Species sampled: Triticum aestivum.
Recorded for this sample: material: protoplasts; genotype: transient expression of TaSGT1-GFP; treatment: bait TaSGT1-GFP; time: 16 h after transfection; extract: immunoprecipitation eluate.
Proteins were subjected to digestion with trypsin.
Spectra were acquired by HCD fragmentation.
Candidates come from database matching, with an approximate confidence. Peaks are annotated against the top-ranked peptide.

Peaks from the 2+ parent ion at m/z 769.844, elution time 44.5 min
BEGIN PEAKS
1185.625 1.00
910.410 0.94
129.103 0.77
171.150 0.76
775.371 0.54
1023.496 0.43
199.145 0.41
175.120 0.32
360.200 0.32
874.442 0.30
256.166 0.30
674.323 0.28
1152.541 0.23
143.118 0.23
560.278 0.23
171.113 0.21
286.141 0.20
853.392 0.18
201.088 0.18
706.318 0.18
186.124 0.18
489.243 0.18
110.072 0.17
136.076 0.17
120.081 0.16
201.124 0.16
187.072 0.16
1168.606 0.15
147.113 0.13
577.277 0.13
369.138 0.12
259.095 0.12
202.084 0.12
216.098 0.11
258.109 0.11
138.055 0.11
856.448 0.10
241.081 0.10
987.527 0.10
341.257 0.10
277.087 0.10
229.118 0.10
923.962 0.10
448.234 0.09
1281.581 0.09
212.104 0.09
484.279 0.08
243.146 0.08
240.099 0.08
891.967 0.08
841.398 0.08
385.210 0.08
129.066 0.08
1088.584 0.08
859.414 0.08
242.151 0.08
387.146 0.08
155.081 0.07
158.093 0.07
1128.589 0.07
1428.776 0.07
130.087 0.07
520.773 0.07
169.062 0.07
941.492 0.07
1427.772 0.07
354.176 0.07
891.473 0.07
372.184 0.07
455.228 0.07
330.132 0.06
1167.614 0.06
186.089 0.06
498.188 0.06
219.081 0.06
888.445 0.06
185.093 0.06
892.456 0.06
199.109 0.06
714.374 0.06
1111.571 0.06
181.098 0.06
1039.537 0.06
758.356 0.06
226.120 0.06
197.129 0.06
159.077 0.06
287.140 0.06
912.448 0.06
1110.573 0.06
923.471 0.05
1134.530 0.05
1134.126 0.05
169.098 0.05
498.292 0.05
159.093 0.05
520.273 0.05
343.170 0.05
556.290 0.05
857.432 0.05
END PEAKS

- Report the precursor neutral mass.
  1537.673 Da [(m/z − 1.00728) × 2].

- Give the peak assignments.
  {"175.12": "y1 +R", "448.23": "y4 +MAA", "577.28": "y5 +E", "706.32": "y6 +E", "853.39": "y7 +F", "910.41": "y8 +G", "1023.50": "y9 +L", "1152.54": "y10 +E", "1281.58": "y11 +E", "187.07": "b2 +EG", "258.11": "b3 +A", "158.09": "y1-NH3", "1134.53": "y10-H2O", "169.06": "b2-H2O", "240.10": "b3-H2O", "369.14": "b4-H2O", "498.19": "b5-H2O", "159.08": "a2", "330.13": "internal AEE", "120.08": "immonium F"}

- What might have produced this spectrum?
  EGAEELGFEEMAAR (confidence 0.99)

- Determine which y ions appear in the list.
  y1, y4, y5, y6, y7, y8, y9, y10 and y11.

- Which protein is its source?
  ArsA/GET3 Anion-transporting ATPase-like domain-containing protein (LOC123128381, A0A3B6NTT9), residues 54 to 67.

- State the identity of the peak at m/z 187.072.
  m/z 187.072 represents b2, namely the first 2 residues (EG), charge 1+.

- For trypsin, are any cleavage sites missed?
  Zero missed sites.